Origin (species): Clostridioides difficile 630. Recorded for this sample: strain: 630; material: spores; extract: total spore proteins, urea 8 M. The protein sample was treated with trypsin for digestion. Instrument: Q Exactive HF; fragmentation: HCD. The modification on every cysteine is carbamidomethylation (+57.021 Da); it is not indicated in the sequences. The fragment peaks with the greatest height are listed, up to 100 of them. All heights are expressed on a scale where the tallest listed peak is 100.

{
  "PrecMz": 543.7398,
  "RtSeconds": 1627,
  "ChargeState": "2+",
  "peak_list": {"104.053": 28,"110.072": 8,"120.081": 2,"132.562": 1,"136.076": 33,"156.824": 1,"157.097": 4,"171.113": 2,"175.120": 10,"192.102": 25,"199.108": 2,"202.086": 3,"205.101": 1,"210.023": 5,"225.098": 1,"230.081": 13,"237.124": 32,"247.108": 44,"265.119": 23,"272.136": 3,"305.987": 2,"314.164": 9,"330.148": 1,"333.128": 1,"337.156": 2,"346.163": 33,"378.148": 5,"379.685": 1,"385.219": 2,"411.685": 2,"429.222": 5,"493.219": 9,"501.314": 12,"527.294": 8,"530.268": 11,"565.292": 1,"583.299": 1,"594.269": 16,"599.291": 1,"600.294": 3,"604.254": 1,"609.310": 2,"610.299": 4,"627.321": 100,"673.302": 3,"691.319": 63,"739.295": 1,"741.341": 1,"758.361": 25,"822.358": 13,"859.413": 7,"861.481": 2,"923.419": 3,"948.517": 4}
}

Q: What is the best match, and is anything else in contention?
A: {"YTMPTGNM(+15.99)R": "99%"}

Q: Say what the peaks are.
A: {"104.053": "M immonium", "136.076": "Y immonium", "171.113": "int. PT-CO", "175.120": "y1", "199.108": "int. PT", "237.124": "a2", "247.108": "b2-H2O", "265.119": "b2", "314.164": "y6-CH4SO^2", "330.148": "int. TMP", "337.156": "y6-H2O^2", "346.163": "y6^2", "378.148": "b3-H2O", "379.685": "y7-CH4SO^2", "411.685": "y7^2", "429.222": "y4-CH4SO", "493.219": "b4", "530.268": "y5-CH4SO", "594.269": "b5", "627.321": "y6-CH4SO", "673.302": "y6-H2O", "691.319": "y6", "758.361": "y7-CH4SO", "822.358": "y7", "859.413": "y8-CH4SO", "923.419": "y8"}

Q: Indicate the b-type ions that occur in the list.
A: b2, b4 and b5.